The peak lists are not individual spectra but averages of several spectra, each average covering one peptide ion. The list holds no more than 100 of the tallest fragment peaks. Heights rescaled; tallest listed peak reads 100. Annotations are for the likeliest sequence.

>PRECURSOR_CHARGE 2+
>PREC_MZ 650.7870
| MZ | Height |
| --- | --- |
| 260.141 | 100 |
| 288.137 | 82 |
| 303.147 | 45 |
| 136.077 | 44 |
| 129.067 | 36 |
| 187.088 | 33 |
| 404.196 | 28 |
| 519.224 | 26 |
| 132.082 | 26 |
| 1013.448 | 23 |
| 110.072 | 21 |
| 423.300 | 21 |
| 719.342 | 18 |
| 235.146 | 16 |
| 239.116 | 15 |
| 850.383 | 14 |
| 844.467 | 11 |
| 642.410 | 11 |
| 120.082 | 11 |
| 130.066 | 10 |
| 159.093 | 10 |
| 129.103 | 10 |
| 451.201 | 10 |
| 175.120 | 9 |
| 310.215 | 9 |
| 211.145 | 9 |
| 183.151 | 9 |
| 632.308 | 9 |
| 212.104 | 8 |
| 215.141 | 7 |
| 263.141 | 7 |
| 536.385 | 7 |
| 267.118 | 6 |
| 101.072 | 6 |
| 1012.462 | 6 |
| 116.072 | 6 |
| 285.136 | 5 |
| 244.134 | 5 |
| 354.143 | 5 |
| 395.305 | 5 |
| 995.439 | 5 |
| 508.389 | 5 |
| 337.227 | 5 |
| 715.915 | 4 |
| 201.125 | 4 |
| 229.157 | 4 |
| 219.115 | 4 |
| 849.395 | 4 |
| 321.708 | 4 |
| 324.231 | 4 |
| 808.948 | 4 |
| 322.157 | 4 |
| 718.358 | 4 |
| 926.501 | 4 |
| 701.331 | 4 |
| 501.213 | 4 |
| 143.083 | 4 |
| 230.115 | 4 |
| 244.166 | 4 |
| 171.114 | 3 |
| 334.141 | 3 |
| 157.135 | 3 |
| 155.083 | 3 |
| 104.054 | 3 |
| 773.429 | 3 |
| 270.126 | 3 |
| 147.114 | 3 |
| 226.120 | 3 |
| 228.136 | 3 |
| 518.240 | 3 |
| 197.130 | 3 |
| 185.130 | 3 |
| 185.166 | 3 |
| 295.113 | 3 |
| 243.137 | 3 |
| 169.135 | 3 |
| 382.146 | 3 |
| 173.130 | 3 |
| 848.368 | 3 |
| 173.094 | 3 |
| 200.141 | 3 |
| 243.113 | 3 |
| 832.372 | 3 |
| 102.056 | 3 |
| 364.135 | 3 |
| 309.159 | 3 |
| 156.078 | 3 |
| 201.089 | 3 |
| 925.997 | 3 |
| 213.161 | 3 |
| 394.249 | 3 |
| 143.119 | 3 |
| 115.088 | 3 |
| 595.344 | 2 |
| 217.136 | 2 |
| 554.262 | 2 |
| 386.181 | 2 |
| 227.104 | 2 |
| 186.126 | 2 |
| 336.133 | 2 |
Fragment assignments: immonium M at 104.054 | immonium H at 110.072 | immonium F at 120.082 | immonium Y at 136.077 | immonium W at 159.093 | int(SI-CO) at 173.130 | int(SI) at 201.125 | int(TH) at 239.116 | a2 at 260.141 | int(YM-CO) at 267.118 | b2-H2O at 270.126 | y2-H2O at 285.136 | b2 at 288.137 | int(YM) at 295.113 | y2 at 303.147 | int(N[Deamidated]TH-H2O) at 336.133 | int(N[Deamidated]TH) at 354.143 | int(YMS-H2O) at 364.135 | int(YMS) at 382.146 | y3-H2O at 386.181 | y3 at 404.196 | b3 at 451.201 | y4-H2O at 501.213 | y4 at 519.224 | y5 at 632.308 | y6-H2O at 701.331 | y6 at 719.342 | y7-H2O at 832.372 | y7 at 850.383 | y8-H2O at 995.439 | y8 at 1013.448
Candidate: TWYMSIN[Deamidated]THF (confidence 99%)
PTMs: deamidation on N7 | Monoisotopic mass: 1299.5594 Da | Bonds covered: 7 of 9

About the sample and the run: Source species: Escherichia coli. Fragmented using HCD.